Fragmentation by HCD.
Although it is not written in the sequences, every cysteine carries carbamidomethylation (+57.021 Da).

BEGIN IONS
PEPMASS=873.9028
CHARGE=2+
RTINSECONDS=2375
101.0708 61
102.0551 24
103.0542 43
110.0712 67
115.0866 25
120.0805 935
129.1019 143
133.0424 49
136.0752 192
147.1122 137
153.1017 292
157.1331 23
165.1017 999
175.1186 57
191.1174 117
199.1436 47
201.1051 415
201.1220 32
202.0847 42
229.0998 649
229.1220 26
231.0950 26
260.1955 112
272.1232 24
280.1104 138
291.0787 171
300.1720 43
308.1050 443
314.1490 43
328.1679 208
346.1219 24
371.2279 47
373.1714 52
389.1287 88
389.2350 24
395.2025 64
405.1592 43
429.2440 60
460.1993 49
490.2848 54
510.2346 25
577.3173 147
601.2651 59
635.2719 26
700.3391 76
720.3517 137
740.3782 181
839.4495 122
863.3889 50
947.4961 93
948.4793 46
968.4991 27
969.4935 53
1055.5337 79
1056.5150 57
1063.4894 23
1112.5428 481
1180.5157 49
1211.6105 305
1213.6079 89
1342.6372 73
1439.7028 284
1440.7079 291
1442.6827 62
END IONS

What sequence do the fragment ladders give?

For precursor m/z 873.9028 and charge 2+: neutral mass 1745.791 Da.

y series, read from the C-terminus, beginning at water plus a proton (19.018):
y1 147.1122: +128.0944 = K
y2 260.1955: +113.0833 = L/I
y3 389.2350: +129.0395 = E
y4 490.2848: +101.0498 = T
y5 577.3173: +87.0325 = S
y6 740.3782: +163.0609 = Y
y7 839.4495: +99.0713 = V
y8 968.4991: +129.0496 = E
y10 1112.5428: +144.0437 = a gap that could be G + S
y11 1211.6105: +99.0677 = V
y12 1342.6372: +131.0267 = M
y13 1439.7028: +97.0656 = P
The last y ion falls 307.10 short of MH+, which corresponds to a gap that could be C(+57.02) + F

The b-ion series, read from the N-terminus, with a start of 1.007 (one proton):
b2 308.1050: +307.0977 = a gap that could be C(+57.02) + F
b3 405.1592: +97.0542 = P
b5 635.2719: +230.1127 = a gap that could be M + V

Partial sequence: (307.0977 Da)PMV(144.0437 Da)EVYSTELK. Read L as L or I.

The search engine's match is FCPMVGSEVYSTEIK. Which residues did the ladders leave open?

307.0977 = FC(+57.02) (calculated 307.099)
144.0437 = GS (calculated 144.053)
The whole peptide comes to 1745.800 Da, against 1745.791 measured.

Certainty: firm
Annotated peaks: imm. F 120.0805, int(PM) 229.0998, y10 1112.5428, b2 308.1050, int(PM-CO) 201.1051, y11 1211.6105, y13 M+1 1440.7079, y13 1439.7028, int(PMV) 328.1679, imm. Y 136.0752, y6 740.3782, y5 577.3173, y1-H2O 129.1019, a2 280.1104, y1 147.1122, y13++ 720.3517, y7 839.4495, y2 260.1955, int(CPM) 389.1287, y12 1342.6372, int(PMVGSE) 601.2651, y4 490.2848, int(VGSE) 373.1714, imm. C(cam) 133.0424, y3-H2O 371.2279, b3 405.1592, y8 968.4991, b5 635.2719, int(TE) 231.0950, imm. E 102.0551, y3 389.2350